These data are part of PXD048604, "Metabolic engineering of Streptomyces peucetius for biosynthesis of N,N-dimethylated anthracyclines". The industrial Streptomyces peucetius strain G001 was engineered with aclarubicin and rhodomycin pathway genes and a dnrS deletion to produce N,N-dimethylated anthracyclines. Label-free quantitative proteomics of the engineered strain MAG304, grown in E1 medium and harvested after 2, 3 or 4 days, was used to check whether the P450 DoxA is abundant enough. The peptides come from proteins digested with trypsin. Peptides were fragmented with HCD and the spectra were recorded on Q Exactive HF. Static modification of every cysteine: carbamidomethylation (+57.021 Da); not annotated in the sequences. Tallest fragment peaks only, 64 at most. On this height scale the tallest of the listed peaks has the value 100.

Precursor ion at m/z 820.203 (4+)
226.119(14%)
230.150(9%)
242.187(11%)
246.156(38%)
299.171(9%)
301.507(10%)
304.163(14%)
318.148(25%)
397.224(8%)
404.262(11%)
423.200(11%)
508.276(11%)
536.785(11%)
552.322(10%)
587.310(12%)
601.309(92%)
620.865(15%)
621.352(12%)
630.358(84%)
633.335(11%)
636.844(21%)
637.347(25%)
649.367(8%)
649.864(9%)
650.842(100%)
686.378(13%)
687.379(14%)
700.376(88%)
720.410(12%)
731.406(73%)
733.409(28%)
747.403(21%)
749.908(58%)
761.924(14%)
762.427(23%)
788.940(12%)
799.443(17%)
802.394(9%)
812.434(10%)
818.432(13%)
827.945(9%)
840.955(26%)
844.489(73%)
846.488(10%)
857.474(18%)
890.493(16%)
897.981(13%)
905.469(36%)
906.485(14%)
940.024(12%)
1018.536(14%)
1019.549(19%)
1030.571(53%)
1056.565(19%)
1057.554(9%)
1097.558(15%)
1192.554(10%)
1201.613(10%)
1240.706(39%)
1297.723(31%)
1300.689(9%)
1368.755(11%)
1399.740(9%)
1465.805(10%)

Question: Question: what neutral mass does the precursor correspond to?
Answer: By the relation M = (m/z − 1.00728) × 4, M is 3276.783 Da.

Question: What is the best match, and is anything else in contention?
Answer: IANPRPAHGTGEVVVVGTGPAGPLWLTPETKR
Match confidence: 0.99

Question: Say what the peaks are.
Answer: y3 (404.262); y5 (630.358); y6 (731.406); y7 (844.489); y8 (1030.571); y10 (1240.706); y10^2 (620.865); y11 (1297.723); y12 (1368.755); y13 (1465.805); y13^2 (733.409); y14^2 (761.924); y15^2 (812.434); y16^2 (840.955); y17^2 (890.493); y18^2 (940.024); b3 (299.171); b5 (552.322); b6 (649.367); b7 (720.410); b8 (857.474); b10^2 (508.276); b11^2 (536.785); b12 (1201.613); b12^2 (601.309); b13 (1300.689); b13^2 (650.842); b14 (1399.740); b14^2 (700.376); b15^2 (749.908); b16^2 (799.443); b17^2 (827.945); b20^3 (637.347); b22^2 (1019.549); b19-H2O^2 (897.981); int. GPA (226.119); int. TK (230.150); int. PLW (397.224); y14^2 M+1 (762.427)

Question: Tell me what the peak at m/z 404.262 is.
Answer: m/z: 404.262 | Ion: y3 | Description: the last 3 residues (TKR), charge 1+

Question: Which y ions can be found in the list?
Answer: y3, y5, y6, y7, y8, y10, y11, y12, y13, y14, y15, y16, y17 and y18.

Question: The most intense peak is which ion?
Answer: The signal at m/z 650.842 corresponds to b13^2, namely the first 13 residues (IANPRPAHGTGEV), charge 2+.